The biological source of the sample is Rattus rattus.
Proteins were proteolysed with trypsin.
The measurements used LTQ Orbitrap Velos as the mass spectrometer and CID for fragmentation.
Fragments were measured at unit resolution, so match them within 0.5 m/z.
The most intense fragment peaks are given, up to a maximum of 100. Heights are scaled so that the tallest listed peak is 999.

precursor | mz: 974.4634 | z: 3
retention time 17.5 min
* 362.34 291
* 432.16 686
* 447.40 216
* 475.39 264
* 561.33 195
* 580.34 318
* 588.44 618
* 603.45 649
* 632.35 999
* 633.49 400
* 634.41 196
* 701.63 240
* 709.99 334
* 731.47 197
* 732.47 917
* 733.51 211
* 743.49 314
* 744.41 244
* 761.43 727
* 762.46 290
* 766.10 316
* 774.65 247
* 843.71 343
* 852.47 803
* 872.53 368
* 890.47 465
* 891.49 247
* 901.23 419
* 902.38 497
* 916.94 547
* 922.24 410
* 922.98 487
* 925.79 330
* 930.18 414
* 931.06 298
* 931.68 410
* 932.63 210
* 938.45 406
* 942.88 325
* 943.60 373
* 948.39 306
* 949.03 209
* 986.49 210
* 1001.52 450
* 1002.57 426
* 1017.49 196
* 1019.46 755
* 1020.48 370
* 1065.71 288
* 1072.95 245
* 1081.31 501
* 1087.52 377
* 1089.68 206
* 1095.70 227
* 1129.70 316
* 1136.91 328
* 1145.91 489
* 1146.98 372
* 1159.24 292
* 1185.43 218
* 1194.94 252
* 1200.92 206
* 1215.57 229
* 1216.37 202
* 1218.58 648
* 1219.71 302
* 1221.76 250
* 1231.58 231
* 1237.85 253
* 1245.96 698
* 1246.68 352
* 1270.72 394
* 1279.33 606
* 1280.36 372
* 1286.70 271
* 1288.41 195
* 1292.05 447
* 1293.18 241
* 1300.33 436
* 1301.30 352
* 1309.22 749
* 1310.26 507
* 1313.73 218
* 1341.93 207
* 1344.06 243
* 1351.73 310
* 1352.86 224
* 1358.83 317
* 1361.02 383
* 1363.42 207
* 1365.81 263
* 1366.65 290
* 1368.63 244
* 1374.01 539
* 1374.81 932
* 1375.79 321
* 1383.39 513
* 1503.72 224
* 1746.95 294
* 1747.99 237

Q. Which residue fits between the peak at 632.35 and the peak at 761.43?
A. The gap is 129.08, which matches glutamate (E), residue mass 129.04.

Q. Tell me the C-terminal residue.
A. R (arginine).

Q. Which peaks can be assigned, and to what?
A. 432.16 -> y3 +QER | 561.33 -> y4 +E | 632.35 -> y5 +A | 761.43 -> y6 +E | 890.47 -> y7 +E | 1019.46 -> y8 +E | 588.44 -> y9(2+) +R | 709.99 -> y11(2+) +NE | 774.65 -> y12(2+) +E | 852.47 -> y13(2+) +R | 916.94 -> y14(2+) +E | 1095.70 -> y17(2+) +TQQ | 362.34 -> b1 +(itraq8)-G | 475.39 -> b2 +L | 603.45 -> b3 +Q | 732.47 -> b4 +E | 1089.68 -> b7 +TQQ | 1218.58 -> b8 +E | 1374.81 -> b9 +R | 1503.72 -> b10 +E | 1746.95 -> b12 +NE | 1081.31 -> b15(2+) +REE | 1145.91 -> b16(2+) +E | 1245.96 -> b18(2+) +AE | 447.40 -> a2 | 633.49 -> y5+i | 733.51 -> b4+i | 762.46 -> y6+i | 891.49 -> y7+i | 1020.48 -> y8+i | 1219.71 -> b8+i | 1375.79 -> b9+i | 1747.99 -> b12+i

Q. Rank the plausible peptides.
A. (itraq8)-GLQETQQERENEREEEAEQER, probability 99%

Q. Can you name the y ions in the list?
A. y3, y4, y5, y6, y7, y8, y9, y11, y12, y13, y14 and y17.